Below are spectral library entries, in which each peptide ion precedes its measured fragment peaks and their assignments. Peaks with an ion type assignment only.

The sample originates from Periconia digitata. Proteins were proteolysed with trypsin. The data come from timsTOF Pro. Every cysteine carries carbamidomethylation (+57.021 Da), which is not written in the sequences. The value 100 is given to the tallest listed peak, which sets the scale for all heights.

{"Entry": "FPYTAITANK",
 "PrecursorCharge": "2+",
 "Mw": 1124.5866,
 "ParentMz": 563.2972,
 "m_z": [718.402,1125.590,881.466,489.761,617.356,978.527,960.513,433.238,794.400,509.240],
 "rel": [100,94,90,58,29,19,14,9,8,3],
 "assignment": ["y7","p","y8","y9²⁺","y6","y9","y9-H2O","y4","b7","b4"]}
Assignment confidence: firm, 99%

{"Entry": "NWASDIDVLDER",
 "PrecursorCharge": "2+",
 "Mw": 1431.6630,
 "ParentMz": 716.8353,
 "m_z": [1132.539,1061.502,746.363,1432.658,372.165,273.132,974.478,859.448,631.336,301.127,532.269,687.302,708.318,419.188,557.198,997.455,574.224,355.134,1043.499,459.193,304.158],
 "rel": [100,97,37,29,25,24,24,17,16,15,13,5,4,4,4,4,3,3,3,3,2],
 "assignment": ["y10","y9","y6","p","b3","a2","y8","y7","y5","b2","y4","b6","p-NH3²⁺","y3","b5-NH3","b9-NH3","b5","b3-NH3","y9-H2O","b4","y2"]}
Assignment confidence: firm, 99%

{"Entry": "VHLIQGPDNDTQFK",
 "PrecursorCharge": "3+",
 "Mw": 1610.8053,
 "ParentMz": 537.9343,
 "m_z": [1021.448,867.380,752.349,523.287,350.216,648.374,964.432,463.300,631.350,591.363,474.206,502.718,473.711,688.351,860.466,850.348,575.256,506.254,482.712,1004.422,398.162],
 "rel": [100,75,74,54,48,44,43,42,40,35,30,20,18,17,16,12,12,12,9,9,7],
 "assignment": ["y9","y7","y6","y4","b3","b6","y8","b4","b6-NH3","b5","y8-NH3²⁺","y9-NH3²⁺","y8-H2O²⁺","y12²⁺","b8","y7-NH3","y10²⁺","y4-NH3","y8²⁺","y9-NH3","QGPD internal"]}
Assignment confidence: firm, 99%

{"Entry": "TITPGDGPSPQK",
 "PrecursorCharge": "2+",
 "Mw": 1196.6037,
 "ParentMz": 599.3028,
 "m_z": [882.425,983.473,785.371,965.466,590.801,613.328,590.290,316.180,215.134,372.225,864.417,556.308,728.350,258.139,433.199,452.239],
 "rel": [100,71,11,8,8,6,4,3,2,2,2,2,2,1,1,1],
 "assignment": ["y9","y10","y8","y10-H2O","p-NH3²⁺","y6","p-H2O²⁺","b3","b2","y3","y9-H2O","y5","y7","y2-NH3","y9-NH3²⁺","b5-H2O"]}
Assignment confidence: firm, 99%